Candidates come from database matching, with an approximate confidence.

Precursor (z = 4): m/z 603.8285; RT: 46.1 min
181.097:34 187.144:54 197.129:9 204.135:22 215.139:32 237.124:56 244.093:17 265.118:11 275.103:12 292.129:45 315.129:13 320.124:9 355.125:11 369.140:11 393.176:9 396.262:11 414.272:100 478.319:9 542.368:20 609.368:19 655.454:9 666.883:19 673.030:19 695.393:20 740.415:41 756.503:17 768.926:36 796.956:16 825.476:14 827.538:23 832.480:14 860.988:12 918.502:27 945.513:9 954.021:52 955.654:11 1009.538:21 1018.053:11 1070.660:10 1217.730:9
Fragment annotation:
y_2 +GK	204.135
y_4 +PL	414.272
y_5 +K	542.368
y_6 +L	655.454
y_7 +T	756.503
y_8 +A	827.538
y_9++ +K	478.319
y_10 +D	1070.660
y_11 +F	1217.730
y_11++	609.368
y_12++ +D	666.883
y_13++ +F	740.415
y_14++ +L	796.956
y_15++ +A	832.480
y_16++ +D(cam)	918.502
y_17++ +A	954.021
y_18++ +Q	1018.053
b_2 +IT	215.139
y_4-H2O	396.262
y_17-NH3++	945.513
y_18-NH3++	1009.538
b_2-H2O	197.129
a_2	187.144
int(TY-CO)	237.124
int(AD(cam))	244.093
int(TY)	265.118
int(YQ)	292.129
int(AD(cam)A)	315.129
int(TYQ)	393.176
Sequences that fit:
1) ITYQAD(cam)ALFDFDKATLKPLGK: 0.35
2) ITYQADALFD(cam)FDKATLKPLGK: 0.35
The fragments leave the site open.
Observed mass: 2411.285 Da

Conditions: The sample comes from Burkholderia sp. H5.7(2011). Conditions of this sample: strain: SRS-46; genome: SAMN08567954; material: cells; treatment: uranyl nitrate; dose: 1000 µM uranium; time: 1 day; medium: 4 M medium with 0.04% yeast extract. Digested with trypsin. Source instrument: Q Exactive.